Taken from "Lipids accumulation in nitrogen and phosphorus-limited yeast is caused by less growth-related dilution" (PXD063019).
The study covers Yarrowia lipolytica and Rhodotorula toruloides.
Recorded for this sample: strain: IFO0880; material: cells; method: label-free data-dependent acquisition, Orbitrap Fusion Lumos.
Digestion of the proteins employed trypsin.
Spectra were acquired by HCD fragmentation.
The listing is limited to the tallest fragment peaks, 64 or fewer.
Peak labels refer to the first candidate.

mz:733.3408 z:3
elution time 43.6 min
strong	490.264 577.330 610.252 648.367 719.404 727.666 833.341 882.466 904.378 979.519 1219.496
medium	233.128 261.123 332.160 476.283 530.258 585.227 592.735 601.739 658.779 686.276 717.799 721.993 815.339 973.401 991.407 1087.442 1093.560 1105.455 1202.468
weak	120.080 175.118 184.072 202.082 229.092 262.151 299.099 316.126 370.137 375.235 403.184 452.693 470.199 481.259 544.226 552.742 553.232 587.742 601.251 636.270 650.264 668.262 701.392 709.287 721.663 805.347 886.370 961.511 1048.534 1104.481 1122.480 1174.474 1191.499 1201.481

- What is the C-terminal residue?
  Arginine (R)

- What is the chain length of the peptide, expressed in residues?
  21 residues in total.

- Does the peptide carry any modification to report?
  None.

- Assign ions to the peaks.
  175.12,y1 +R
262.15,y2 +S
375.24,y3 +L
476.28,y4 +T
577.33,y5 +T
648.37,y6 +A
719.40,y7 +A
882.47,y8 +Y
979.52,y9 +P
490.26,y9++
1093.56,y10 +N
470.20,b5
585.23,b6 +D
686.28,b7 +T
833.34,b8 +F
904.38,b9 +A
452.69,b9++
991.41,b10 +S
1105.46,b11 +N
553.23,b11++
1219.50,b12 +N
610.25,b12++
658.78,b13++ +P
701.39,y7-H2O
961.51,y9-H2O
481.26,y9-H2O++
668.26,b7-H2O
815.34,b8-H2O
886.37,b9-H2O
973.40,b10-H2O
1087.44,b11-H2O
544.23,b11-H2O++
1201.48,b12-H2O
1202.47,b12-NH3
601.25,b12-H2O++
601.74,b12-NH3++
650.26,b13-NH3++
805.35,a8
1191.50,a12
727.67,precursor-NH3+++
184.07,int. SN-H2O
202.08,int. SN
229.09,int. NN
233.13,int. PY-CO
261.12,int. PY
316.13,int. SNN
332.16,int. PYA
120.08,imm. F

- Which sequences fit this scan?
  1) ASSSHDTFASNNPYAATTLSR, probability 0.99

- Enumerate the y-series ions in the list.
  y1, y2, y3, y4, y5, y6, y7, y8, y9 and y10.

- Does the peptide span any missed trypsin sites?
  Missed sites: 0.

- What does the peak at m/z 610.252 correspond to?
  The peak at m/z 610.252 is the ion b12++, which here means the first 12 residues (ASSSHDTFASNN), charge 2+.

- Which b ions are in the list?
  b5, b6, b7, b8, b9, b10, b11, b12 and b13.